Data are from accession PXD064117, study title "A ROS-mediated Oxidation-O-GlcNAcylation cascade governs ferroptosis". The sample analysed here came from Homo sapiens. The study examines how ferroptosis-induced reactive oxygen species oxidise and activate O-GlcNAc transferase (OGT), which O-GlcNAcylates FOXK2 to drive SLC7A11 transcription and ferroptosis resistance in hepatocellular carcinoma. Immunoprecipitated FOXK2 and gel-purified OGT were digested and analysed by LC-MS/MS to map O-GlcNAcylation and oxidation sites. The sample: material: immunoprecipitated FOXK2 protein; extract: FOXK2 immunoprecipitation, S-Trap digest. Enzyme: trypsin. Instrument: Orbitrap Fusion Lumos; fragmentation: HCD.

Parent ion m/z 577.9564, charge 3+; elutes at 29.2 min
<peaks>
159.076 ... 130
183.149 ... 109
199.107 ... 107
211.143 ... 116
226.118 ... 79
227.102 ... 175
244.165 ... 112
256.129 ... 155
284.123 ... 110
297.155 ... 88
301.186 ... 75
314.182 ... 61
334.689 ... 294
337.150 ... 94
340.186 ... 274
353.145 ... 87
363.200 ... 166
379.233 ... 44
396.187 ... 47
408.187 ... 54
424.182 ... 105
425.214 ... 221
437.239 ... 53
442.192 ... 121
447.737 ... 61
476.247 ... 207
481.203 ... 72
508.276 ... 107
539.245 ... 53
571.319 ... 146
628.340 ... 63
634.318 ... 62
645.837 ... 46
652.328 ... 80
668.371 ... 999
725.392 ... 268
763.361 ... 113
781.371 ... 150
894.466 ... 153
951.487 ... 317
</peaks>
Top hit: EGSPAPLEPE(cam)PGAAQPK, 0.35
Measured neutral mass: 1730.847 Da
Assigned peaks:
<peaks>
159.076 ... 130 a2
183.149 ... 109 internal PL-CO
199.107 ... 107 internal EP-CO
211.143 ... 116 internal PL
226.118 ... 79 internal QP
227.102 ... 175 internal EP
244.165 ... 112 y2
256.129 ... 155 internal SPA
284.123 ... 110 internal PE(cam)
297.155 ... 88 internal AQP
301.186 ... 75 ?
314.182 ... 61 ?
334.689 ... 294 y7²⁺
337.150 ... 94 ?
340.186 ... 274 internal PLE
353.145 ... 87 b4-H2O
363.200 ... 166 ?
379.233 ... 44 internal PAPL
396.187 ... 47 ?
408.187 ... 54 ?
424.182 ... 105 b5-H2O
425.214 ... 221 internal PGAAQ
437.239 ... 53 internal PLEP
442.192 ... 121 b5
447.737 ... 61 ?
476.247 ... 207 y9²⁺
481.203 ... 72 ?
508.276 ... 107 internal PAPLE
539.245 ... 53 b6
571.319 ... 146 y6
628.340 ... 63 ?
634.318 ... 62 b7-H2O
645.837 ... 46 y12²⁺
652.328 ... 80 b7
668.371 ... 999 y7
725.392 ... 268 ?
763.361 ... 113 b8-H2O
781.371 ... 150 b8
894.466 ... 153 ?
951.487 ... 317 y9
</peaks>